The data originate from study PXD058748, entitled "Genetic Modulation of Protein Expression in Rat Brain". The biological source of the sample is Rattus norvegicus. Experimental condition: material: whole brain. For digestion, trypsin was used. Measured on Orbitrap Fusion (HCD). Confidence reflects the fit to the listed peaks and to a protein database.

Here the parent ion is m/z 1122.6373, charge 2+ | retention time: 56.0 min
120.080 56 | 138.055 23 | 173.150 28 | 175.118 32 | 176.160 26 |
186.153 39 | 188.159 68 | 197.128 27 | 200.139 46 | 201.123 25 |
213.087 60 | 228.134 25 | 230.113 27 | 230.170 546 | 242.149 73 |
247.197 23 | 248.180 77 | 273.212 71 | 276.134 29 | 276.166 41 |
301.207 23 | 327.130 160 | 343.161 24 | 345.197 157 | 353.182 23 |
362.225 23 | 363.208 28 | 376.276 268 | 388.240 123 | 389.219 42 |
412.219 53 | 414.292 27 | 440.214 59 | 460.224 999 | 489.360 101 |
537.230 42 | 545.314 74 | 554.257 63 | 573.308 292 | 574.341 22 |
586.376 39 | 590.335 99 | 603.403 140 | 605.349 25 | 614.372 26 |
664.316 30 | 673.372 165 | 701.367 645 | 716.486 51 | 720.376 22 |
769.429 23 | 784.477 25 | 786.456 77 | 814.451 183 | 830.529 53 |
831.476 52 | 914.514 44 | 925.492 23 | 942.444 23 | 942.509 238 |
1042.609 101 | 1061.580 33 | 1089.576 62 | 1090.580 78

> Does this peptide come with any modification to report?
Yes; a TMT 6/10/11-plex tag on the N-terminus and a TMT 6/10/11-plex tag on K15.

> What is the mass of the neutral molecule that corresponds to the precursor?
2243.260 Da, which is the difference m/z − 1.00728 multiplied by 2.

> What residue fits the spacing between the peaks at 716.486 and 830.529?
The spacing of 114.043 matches asparagine (N), whose residue mass is 114.043.

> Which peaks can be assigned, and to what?
120.08: immonium F, 200.14: int(NI-CO), 213.09: int(PD), 228.13: int(NI), 230.17: cleaved tag, 242.15: int(IQ), 276.13: int(QF), 327.13: int(PDN), 343.16: int(DNI), 345.20: b1+, 376.28: y1+, 389.22: int(IQF), 440.21: int(LPDN), 460.22: b2+, 489.36: y2+, 545.31: a3+, 554.26: int(PDNIN), 573.31: b3+, 586.38: y3-NH3+, 603.40: y3+, 673.37: a4+, 701.37: b4+, 716.49: y4+, 786.46: a5+, 814.45: b5+, 830.53: y5+, 914.51: a6+, 942.51: b6+, 1042.61: y7+, 1061.58: a7+, 1089.58: b7+, 1090.58: b7+ 13C

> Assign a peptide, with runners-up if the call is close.
#1 [TMT6plex]-DDIQIQFLPDNINIK[TMT6plex] - 99%

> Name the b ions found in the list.
b1, b2, b3, b4, b5, b6 and b7.

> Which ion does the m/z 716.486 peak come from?
You are looking at y4+ at m/z 716.486, which corresponds to the last 4 residues (INIK), charge 1+.

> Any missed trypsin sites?
No missed sites.

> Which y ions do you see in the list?
y1, y2, y3, y4, y5 and y7.